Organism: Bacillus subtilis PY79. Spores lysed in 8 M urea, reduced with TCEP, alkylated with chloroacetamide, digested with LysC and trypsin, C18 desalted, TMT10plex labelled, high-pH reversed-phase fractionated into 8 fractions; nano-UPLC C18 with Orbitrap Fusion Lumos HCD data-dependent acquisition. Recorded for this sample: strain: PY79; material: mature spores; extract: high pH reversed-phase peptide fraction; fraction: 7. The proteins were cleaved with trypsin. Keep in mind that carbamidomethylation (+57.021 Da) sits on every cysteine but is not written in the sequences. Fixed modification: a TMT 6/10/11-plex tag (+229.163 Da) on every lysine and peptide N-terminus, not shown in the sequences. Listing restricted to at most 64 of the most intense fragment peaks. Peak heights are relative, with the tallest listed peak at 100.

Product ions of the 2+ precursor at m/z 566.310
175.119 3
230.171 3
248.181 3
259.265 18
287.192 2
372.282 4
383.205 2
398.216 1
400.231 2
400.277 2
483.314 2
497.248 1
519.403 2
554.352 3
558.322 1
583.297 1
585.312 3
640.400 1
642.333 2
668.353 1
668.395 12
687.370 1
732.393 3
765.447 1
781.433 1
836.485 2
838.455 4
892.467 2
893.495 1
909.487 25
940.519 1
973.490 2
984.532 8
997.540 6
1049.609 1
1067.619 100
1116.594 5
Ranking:
1) GLM[+15.9949]ANPAGR | 90%
Formula: C44[13C]4H83N14[15N]O14S; Bonds covered: 5 of 8; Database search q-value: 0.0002; Protein match: DNA-directed RNA polymerase subunit beta' (rpoC, P37871); Protein positions: 749-757; Stretches of unproven order: A4-N5, P6-G8
Identified fragments: y1 175.119, cleaved tag 230.171, b1 287.192, a2 372.282, y4-NH3 383.205, y4 400.231, b2 400.277, b3-CH4SO 483.314, y5-NH3 497.248, b4-CH4SO 554.352, y6 585.312, y7-CH4SO 668.353, b5-CH4SO 668.395, b5 732.393, b6-CH4SO 765.447, y8-CH4SO 781.433, b7-CH4SO 836.485